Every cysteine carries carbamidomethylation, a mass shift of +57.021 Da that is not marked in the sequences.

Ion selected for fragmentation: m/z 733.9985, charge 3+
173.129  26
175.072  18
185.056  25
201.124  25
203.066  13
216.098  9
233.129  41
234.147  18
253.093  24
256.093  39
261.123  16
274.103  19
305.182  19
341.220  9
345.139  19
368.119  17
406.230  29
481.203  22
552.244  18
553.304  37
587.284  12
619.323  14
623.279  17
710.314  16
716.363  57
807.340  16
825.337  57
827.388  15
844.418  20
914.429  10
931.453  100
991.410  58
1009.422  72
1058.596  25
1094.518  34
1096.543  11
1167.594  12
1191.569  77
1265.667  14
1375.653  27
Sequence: DSAALDHDPSPYSQYFTASK (0.99)
Molecular formula: C97H138N24O35
Mass error: -0.9 ppm
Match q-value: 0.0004
Observed mass: 2198.974 Da
Order taken from the database: D1-S2, L5-H7, P9-S10, S19-K20
Ions assigned:
mz,ion
175.072,a2
185.056,b2-H2O
203.066,b2
216.098,internal-SQ
233.129,internal-PY-CO
234.147,y2
253.093,internal-DH
256.093,b3-H2O
261.123,internal-PY
274.103,b3
305.182,y3
345.139,b4
368.119,internal-DHD
406.230,y4
481.203,internal-LDHD
553.304,y5
587.284,y10-H2O++
710.314,b7
716.363,y6
825.337,b8
827.388,y7-NH3
844.418,y7
914.429,y8-NH3
931.453,y8
991.410,b10-H2O
1009.422,b10
1094.518,y9
1191.569,y10
1375.653,y12

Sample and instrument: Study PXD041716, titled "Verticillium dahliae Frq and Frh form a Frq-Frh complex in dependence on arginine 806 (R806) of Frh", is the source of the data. Sample organism: Verticillium dahliae JR2. Recorded for this sample: strain: JR2; material: mycelium; medium: simulated xylem medium; time: 2 days; extract: GFP pull-down eluate. Peptides were produced with trypsin as the protease. Spectrometer: Q Exactive HF. Processing: isotope clusters collapsed and converted to charge 1; other peaks left as measured.